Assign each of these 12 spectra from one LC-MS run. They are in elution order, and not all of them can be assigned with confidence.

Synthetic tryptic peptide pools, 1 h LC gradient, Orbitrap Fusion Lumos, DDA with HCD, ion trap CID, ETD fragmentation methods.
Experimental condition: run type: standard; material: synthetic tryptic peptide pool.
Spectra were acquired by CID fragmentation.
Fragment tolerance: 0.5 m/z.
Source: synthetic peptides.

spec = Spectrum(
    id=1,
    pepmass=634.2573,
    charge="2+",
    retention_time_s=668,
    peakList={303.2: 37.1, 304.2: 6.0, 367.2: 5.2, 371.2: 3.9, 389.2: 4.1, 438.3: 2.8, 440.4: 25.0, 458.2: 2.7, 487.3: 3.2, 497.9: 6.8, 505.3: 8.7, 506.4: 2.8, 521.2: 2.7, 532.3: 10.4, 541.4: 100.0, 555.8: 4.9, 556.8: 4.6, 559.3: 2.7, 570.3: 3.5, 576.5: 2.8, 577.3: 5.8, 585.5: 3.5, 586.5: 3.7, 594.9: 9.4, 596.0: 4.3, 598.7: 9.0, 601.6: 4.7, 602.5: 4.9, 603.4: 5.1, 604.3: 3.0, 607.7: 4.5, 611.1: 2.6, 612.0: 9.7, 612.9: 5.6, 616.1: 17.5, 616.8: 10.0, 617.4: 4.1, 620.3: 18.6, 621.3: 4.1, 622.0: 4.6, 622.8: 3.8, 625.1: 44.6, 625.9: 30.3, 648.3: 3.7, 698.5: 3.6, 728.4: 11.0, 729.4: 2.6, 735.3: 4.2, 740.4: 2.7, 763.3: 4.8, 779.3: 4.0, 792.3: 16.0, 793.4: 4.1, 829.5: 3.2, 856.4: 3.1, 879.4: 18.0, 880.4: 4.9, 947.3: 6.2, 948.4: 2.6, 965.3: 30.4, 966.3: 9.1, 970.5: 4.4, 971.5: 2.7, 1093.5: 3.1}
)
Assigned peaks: 303.2 -> y2, 371.2 -> b4-H2O, 389.2 -> b4, 440.4 -> y8++, 458.2 -> b5-H2O, 487.3 -> y4-H2O, 505.3 -> y4, 506.4 -> y4 13C, 532.3 -> y10-H2O++, 541.4 -> y10++, 598.7 -> y11++, 620.3 -> y5, 621.3 -> y5 13C, 625.1 -> precursor-H2O++, 648.3 -> b7, 735.3 -> y6, 763.3 -> b8, 792.3 -> y7, 793.4 -> y7 13C, 879.4 -> y8, 880.4 -> y8 13C, 947.3 -> b10-H2O, 948.4 -> b10-H2O 13C, 965.3 -> b10, 966.3 -> b10 13C, 1093.5 -> b11
Top hit: ADSDSGDDSDKR (confidence 0.99)
Matched intensity: 64%
Residues whose order the peaks leave open: S3-D4, S9-D10

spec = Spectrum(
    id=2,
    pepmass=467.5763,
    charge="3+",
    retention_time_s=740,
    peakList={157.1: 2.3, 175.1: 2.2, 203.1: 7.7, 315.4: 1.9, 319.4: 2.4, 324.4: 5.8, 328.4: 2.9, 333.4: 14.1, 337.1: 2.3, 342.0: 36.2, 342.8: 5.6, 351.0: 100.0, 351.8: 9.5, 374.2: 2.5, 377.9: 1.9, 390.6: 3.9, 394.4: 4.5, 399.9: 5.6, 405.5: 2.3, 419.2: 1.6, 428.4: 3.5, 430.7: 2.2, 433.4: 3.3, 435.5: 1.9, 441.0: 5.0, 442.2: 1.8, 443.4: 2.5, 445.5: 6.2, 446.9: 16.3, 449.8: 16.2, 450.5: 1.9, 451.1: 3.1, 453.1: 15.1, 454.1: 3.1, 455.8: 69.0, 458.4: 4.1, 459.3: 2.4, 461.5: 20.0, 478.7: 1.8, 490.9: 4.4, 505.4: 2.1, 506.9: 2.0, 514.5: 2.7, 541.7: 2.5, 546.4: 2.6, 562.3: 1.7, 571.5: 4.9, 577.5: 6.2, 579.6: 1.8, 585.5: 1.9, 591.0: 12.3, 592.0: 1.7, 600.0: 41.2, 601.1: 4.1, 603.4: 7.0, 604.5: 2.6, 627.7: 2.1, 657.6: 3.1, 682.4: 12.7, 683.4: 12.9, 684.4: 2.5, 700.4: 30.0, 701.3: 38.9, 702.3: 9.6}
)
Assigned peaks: 175.1 -> a2, 203.1 -> b2, 351.0 -> y7++, 374.2 -> y3, 546.4 -> y5, 571.5 -> y11++, 591.0 -> y12-H2O++, 600.0 -> y12++, 603.4 -> y6, 604.5 -> y6 13C, 682.4 -> y7-H2O, 683.4 -> b7-H2O or y7-NH3, 700.4 -> y7, 701.3 -> b7, 702.3 -> b7 13C
Top hit: SN(+0.98)GPRSTPGTAVQK (confidence 0.90)
Matched intensity: 47%
Residues whose order the peaks leave open: S1-N2, P4-T7, T10-A11, V12-K14

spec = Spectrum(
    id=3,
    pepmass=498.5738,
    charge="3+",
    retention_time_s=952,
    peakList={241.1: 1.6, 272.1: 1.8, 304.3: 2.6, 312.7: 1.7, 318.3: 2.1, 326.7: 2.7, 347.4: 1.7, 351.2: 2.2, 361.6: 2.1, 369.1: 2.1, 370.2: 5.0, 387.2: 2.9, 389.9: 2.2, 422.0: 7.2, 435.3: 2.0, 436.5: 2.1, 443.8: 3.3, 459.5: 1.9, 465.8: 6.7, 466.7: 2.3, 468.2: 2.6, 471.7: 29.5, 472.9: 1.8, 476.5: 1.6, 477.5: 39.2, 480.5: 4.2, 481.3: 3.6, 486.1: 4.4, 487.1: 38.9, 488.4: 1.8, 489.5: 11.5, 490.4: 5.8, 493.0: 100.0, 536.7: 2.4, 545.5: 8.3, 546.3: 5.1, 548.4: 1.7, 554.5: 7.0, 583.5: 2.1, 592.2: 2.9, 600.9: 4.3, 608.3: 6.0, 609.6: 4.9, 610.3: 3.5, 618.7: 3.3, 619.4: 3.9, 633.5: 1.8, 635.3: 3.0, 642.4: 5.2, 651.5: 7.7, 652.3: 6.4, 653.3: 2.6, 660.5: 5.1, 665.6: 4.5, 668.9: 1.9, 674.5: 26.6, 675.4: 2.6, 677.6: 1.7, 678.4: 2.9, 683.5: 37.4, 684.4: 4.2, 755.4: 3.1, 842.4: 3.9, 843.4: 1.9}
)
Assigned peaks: 351.2 -> y3, 387.2 -> b3, 493.0 -> precursor-H2O+++, 545.5 -> y10-H2O++, 554.5 -> y10++, 608.3 -> y6, 674.5 -> b12++ or y12-H2O++, 683.5 -> y12++, 755.4 -> y7, 842.4 -> y8, 843.4 -> y8 13C
Top hit: KEEQHSM(+15.99)LGSGFK (confidence 0.99)
Matched intensity: 42%
Residues whose order the peaks leave open: Q4-H5, L8-S10, G11-K13

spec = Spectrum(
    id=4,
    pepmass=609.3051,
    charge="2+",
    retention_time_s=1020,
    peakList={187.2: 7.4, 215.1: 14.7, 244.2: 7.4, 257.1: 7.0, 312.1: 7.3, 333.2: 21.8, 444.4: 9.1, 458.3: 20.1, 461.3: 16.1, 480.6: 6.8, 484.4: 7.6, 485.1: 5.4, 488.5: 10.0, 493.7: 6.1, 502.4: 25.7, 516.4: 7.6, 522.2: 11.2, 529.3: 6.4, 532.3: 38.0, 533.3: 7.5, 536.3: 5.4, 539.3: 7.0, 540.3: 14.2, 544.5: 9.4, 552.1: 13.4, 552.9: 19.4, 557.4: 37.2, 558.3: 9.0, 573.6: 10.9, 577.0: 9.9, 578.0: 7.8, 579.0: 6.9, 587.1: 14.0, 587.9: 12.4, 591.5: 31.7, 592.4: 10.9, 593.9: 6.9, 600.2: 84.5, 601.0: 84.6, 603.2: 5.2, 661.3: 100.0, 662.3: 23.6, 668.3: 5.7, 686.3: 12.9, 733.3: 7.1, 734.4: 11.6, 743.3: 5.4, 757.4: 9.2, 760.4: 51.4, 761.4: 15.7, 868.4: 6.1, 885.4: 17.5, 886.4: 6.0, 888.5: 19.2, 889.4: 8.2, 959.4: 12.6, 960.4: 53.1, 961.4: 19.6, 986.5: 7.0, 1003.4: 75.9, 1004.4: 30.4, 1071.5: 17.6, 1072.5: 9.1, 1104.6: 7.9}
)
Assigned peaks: 187.2 -> a2, 215.1 -> b2, 312.1 -> b3-H2O, 333.2 -> y3, 458.3 -> b4, 461.3 -> y4, 502.4 -> y9++, 529.3 -> a5, 532.3 -> y5, 533.3 -> y5 13C, 539.3 -> b5-H2O, 540.3 -> b5-NH3, 552.9 -> y10++, 557.4 -> b5, 558.3 -> b5 13C, 600.2 -> precursor-H2O++, 661.3 -> y6, 662.3 -> y6 13C, 668.3 -> b6-H2O, 686.3 -> b6, 743.3 -> y7-NH3, 757.4 -> b7, 760.4 -> y7, 761.4 -> y7 13C, 868.4 -> b8-NH3, 885.4 -> b8, 886.4 -> b8 13C, 888.5 -> y8, 889.4 -> y8 13C, 986.5 -> y9-NH3, 1003.4 -> y9, 1004.4 -> y9 13C, 1071.5 -> b10, 1072.5 -> b10 13C, 1104.6 -> y10
Top hit: LTDQVEAQGEK (confidence 0.99)
Matched intensity: 65%
Residues whose order the peaks leave open: G9-E10

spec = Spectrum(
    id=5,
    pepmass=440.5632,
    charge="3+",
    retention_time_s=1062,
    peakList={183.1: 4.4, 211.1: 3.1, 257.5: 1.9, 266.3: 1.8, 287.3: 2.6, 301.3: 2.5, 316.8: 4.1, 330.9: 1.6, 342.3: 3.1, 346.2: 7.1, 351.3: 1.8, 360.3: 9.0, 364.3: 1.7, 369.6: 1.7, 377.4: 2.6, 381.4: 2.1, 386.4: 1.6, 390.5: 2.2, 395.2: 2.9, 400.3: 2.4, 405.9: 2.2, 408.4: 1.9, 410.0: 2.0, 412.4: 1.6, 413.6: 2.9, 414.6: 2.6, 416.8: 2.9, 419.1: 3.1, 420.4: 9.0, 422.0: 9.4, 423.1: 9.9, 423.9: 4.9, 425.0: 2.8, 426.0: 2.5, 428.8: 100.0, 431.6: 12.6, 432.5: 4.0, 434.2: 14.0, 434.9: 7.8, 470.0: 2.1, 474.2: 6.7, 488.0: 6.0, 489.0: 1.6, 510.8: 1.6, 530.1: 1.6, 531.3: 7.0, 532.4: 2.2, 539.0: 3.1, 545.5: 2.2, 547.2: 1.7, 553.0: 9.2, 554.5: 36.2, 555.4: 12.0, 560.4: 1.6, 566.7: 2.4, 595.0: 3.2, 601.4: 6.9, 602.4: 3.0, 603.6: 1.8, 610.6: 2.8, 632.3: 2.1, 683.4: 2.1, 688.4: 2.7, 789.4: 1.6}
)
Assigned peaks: 316.8 -> y6++, 346.2 -> y3, 360.3 -> y7++, 395.2 -> b7++, 416.8 -> y8++, 474.2 -> y4, 531.3 -> y5, 532.4 -> y5 13C, 601.4 -> b5, 602.4 -> b5 13C, 632.3 -> y6, 688.4 -> b6, 789.4 -> b7
Top hit: MKEVLSTGQGNR (confidence 0.99)
Matched intensity: 15%
Residues whose order the peaks leave open: M1-V4, G10-R12

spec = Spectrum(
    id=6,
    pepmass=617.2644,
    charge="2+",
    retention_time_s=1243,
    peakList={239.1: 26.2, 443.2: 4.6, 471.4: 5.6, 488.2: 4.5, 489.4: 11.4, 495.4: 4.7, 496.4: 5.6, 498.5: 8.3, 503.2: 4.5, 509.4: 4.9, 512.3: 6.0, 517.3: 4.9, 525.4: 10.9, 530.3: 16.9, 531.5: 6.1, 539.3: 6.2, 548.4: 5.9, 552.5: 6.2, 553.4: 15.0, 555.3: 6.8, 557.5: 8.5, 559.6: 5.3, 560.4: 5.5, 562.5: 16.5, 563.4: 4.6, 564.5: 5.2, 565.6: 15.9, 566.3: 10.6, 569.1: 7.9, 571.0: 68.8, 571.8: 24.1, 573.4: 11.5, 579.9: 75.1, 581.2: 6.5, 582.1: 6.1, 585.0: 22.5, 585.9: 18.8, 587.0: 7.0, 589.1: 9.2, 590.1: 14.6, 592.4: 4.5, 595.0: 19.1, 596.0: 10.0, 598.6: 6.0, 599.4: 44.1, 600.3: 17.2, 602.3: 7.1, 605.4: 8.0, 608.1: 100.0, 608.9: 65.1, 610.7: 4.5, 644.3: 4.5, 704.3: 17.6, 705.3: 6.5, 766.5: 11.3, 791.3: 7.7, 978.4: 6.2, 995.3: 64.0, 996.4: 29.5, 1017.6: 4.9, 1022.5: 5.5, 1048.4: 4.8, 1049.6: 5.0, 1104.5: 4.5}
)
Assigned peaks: 239.1 -> y2, 443.2 -> y4, 498.5 -> b9++, 512.3 -> b5-H2O, 530.3 -> b5, 531.5 -> b5 13C, 579.9 -> b10++ or y10-H2O++, 589.1 -> y10++, 590.1 -> y5, 608.1 -> precursor-H2O++, 644.3 -> b6, 704.3 -> y6, 705.3 -> y6 13C, 791.3 -> b7, 978.4 -> b9-NH3, 995.3 -> b9, 996.4 -> b9 13C, 1048.4 -> y9
Top hit: GKNTENM(+15.99)GFYG (confidence 0.99)
Matched intensity: 42%
Residues whose order the peaks leave open: N3-E5, G8-F9, Y10-G11

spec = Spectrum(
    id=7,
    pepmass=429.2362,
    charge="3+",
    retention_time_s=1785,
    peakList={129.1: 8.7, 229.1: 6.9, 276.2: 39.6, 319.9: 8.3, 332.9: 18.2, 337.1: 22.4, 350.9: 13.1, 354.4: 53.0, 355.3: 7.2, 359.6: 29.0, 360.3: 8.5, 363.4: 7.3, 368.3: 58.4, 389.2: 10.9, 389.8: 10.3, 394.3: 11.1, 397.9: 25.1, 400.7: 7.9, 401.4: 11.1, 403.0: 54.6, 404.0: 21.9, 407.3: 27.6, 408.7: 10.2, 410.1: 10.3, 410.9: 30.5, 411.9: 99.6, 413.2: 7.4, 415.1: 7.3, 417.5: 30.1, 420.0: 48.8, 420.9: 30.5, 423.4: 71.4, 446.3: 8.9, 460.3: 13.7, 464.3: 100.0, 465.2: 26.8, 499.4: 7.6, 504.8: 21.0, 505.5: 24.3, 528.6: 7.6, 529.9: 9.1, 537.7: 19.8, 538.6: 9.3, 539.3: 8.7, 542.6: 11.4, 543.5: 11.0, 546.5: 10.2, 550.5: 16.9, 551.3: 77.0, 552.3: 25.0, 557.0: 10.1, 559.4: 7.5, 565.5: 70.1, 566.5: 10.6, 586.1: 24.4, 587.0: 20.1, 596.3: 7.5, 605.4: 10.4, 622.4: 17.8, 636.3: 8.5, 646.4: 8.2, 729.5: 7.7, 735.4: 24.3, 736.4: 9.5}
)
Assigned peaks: 129.1 -> a2, 276.2 -> y2-H2O or y5++, 332.9 -> y6++, 368.3 -> b7++, 389.8 -> y7++, 407.3 -> y3, 411.9 -> b8++, 423.4 -> precursor-H2O+++, 446.3 -> y8++ or y4-H2O, 464.3 -> y4, 465.2 -> y4 13C, 551.3 -> y5, 552.3 -> y5 13C, 565.5 -> y10++, 622.4 -> b6, 735.4 -> b7, 736.4 -> b7 13C
Top hit: GVTHLNISGLKM(+15.99) (confidence 0.99)
Matched intensity: 48%
Residues whose order the peaks leave open: G1-V2, T3-L5, L10-M12

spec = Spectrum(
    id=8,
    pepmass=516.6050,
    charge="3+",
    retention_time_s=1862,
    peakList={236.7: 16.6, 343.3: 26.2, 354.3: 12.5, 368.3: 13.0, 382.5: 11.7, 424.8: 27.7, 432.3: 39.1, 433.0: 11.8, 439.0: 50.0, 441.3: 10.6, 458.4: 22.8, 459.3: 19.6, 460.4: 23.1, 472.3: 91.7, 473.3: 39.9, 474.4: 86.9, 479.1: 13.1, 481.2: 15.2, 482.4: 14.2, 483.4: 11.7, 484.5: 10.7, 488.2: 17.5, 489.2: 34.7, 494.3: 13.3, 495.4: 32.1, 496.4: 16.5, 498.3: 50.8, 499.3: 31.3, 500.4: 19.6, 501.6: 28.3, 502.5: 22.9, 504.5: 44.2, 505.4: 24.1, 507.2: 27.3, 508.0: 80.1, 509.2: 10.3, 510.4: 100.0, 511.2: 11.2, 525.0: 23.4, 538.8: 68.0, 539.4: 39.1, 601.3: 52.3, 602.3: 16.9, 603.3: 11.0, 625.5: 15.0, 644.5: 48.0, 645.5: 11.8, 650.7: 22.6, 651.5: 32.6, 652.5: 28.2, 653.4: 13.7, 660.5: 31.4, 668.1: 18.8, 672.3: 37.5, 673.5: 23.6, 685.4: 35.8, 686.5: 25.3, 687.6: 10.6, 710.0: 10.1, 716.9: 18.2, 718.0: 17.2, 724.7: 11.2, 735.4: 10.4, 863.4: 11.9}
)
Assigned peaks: 382.5 -> b7++, 439.0 -> b8++, 472.3 -> y4, 473.3 -> y4 13C, 474.4 -> b9++, 494.3 -> y9++, 538.8 -> b10++, 601.3 -> y5, 602.3 -> y5 13C, 660.5 -> b6, 672.3 -> y6
Top hit: AGLRYVCLAEPAER (confidence 0.99)
Matched intensity: 28%
Residues whose order the peaks leave open: A1-Y5, P11-R14

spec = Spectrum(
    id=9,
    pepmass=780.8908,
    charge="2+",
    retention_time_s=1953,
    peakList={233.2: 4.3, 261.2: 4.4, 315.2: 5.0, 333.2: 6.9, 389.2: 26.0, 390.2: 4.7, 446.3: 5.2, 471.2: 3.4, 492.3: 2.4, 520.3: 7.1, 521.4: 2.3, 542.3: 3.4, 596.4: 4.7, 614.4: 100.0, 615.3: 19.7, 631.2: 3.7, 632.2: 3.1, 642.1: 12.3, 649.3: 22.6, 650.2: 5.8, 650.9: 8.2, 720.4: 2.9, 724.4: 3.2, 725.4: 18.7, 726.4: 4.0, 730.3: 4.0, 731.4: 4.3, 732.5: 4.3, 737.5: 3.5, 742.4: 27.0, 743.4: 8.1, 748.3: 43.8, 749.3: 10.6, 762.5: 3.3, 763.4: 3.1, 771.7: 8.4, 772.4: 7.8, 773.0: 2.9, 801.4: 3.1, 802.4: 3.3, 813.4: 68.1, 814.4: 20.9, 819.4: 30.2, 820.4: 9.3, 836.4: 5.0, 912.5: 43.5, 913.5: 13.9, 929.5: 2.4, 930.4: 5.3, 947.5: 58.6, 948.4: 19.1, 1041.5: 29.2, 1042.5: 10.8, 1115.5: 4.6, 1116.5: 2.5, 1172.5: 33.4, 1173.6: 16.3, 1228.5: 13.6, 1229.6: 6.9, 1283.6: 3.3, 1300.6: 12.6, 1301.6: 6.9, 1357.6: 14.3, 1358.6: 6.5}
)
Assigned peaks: 233.2 -> a2, 261.2 -> b2, 315.2 -> y3-H2O, 333.2 -> y3, 389.2 -> b3, 390.2 -> b3 13C, 446.3 -> y4, 492.3 -> a4, 520.3 -> b4, 596.4 -> y6-H2O, 614.4 -> y6, 615.3 -> y6 13C, 631.2 -> b5-H2O, 642.1 -> y12-H2O++, 649.3 -> b5, 650.2 -> b5 13C, 650.9 -> y12++, 720.4 -> a6, 724.4 -> y7-H2O, 725.4 -> y7-NH3, 726.4 -> y7-NH3 13C, 730.3 -> b6-H2O, 731.4 -> b6-NH3, 742.4 -> y7, 743.4 -> y7 13C, 748.3 -> b6, 749.3 -> b6 13C, 771.7 -> precursor-H2O++, 801.4 -> b7-H2O, 802.4 -> b7-NH3, 813.4 -> y8, 814.4 -> y8 13C, 819.4 -> b7, 820.4 -> b7 13C, 912.5 -> y9, 913.5 -> y9 13C, 929.5 -> b8-H2O, 930.4 -> b8-NH3, 947.5 -> b8, 948.4 -> b8 13C, 1041.5 -> y10, 1042.5 -> y10 13C, 1115.5 -> b10, 1116.5 -> b10 13C, 1172.5 -> y11, 1173.6 -> y11 13C, 1228.5 -> b11, 1229.6 -> b11 13C, 1283.6 -> y12-NH3, 1300.6 -> y12, 1301.6 -> y12 13C, 1357.6 -> b12, 1358.6 -> b12 13C
Top hit: PYQMEVAQPALEGK (confidence 0.99)
Matched intensity: 95%
Residues whose order the peaks leave open: P1-Y2, P9-A10, G13-K14

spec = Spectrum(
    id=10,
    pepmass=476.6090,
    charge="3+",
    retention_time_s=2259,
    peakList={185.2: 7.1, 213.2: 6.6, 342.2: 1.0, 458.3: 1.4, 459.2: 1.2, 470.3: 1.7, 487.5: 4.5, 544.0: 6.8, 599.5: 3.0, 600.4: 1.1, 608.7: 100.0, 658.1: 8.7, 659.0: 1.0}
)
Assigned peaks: 185.2 -> a2, 213.2 -> b2, 342.2 -> b3, 487.5 -> y8++, 544.0 -> y9++, 599.5 -> y10-H2O++, 608.7 -> y10++, 658.1 -> y11++
Top hit: LVELGLLREEEK (confidence 0.90)
Matched intensity: 96%
Residues whose order the peaks leave open: G5-K12

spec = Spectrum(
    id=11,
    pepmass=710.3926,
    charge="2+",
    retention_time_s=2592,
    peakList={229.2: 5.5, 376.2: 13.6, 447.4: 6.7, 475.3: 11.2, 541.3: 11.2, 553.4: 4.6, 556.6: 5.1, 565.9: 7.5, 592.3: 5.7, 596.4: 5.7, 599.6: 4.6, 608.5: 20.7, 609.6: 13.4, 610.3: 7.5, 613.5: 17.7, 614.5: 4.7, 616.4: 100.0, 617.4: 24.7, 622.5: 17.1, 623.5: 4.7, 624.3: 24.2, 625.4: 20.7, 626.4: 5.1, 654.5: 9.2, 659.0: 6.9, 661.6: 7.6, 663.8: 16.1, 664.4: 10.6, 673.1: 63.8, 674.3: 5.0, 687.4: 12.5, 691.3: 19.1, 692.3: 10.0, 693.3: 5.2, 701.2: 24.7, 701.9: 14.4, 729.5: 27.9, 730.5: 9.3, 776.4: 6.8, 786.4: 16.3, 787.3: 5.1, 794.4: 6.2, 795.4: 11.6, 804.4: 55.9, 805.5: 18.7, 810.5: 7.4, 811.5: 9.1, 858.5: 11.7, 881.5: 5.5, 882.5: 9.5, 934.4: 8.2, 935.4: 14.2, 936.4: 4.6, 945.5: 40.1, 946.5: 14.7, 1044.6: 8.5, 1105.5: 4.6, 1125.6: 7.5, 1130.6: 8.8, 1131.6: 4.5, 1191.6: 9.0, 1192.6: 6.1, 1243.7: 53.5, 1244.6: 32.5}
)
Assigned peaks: 229.2 -> b2, 376.2 -> b3, 447.4 -> a4, 475.3 -> b4, 565.9 -> b10++, 596.4 -> y11++, 616.4 -> y6, 617.4 -> y6 13C, 622.5 -> b11++, 673.1 -> b12++, 691.3 -> b6, 692.3 -> b6 13C, 729.5 -> y7, 730.5 -> y7 13C, 776.4 -> a7, 786.4 -> b7-H2O, 787.3 -> b7-H2O 13C, 804.4 -> b7, 805.5 -> b7 13C, 858.5 -> y8, 945.5 -> y9, 946.5 -> y9 13C, 1044.6 -> y10, 1130.6 -> b10, 1131.6 -> b10 13C, 1191.6 -> y11, 1192.6 -> y11 13C, 1243.7 -> b11, 1244.6 -> b11 13C
Top hit: VEFVSELPKTITG (confidence 0.99)
Matched intensity: 64%
Residues whose order the peaks leave open: V1-E2, P8-T10

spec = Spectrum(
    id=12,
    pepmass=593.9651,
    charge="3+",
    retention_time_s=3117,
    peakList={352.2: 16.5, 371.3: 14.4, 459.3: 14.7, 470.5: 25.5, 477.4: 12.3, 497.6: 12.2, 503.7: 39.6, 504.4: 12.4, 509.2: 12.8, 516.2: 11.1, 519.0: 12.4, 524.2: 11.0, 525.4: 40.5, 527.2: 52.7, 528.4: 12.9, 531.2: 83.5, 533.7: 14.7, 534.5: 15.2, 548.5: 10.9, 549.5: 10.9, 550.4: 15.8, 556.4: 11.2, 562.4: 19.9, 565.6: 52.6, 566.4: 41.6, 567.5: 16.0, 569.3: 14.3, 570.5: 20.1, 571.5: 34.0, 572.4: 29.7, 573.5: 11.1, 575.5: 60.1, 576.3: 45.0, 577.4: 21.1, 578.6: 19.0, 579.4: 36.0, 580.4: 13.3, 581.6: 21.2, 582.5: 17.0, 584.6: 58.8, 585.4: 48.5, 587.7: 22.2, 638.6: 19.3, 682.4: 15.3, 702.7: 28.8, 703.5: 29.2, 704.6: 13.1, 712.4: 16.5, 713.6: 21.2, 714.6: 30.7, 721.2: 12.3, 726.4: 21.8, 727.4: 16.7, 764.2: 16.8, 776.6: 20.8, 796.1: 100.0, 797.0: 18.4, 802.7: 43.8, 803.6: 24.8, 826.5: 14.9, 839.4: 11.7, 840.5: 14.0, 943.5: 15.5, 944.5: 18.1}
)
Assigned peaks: 470.5 -> b9++, 477.4 -> y8++, 503.7 -> y4, 682.4 -> y11++ or b13++, 703.5 -> y6, 704.6 -> y6 13C, 826.5 -> b8, 840.5 -> y7
Top hit: AVASSC(+57.02)SYLHEASLKR isolated at M+1 (confidence 0.55)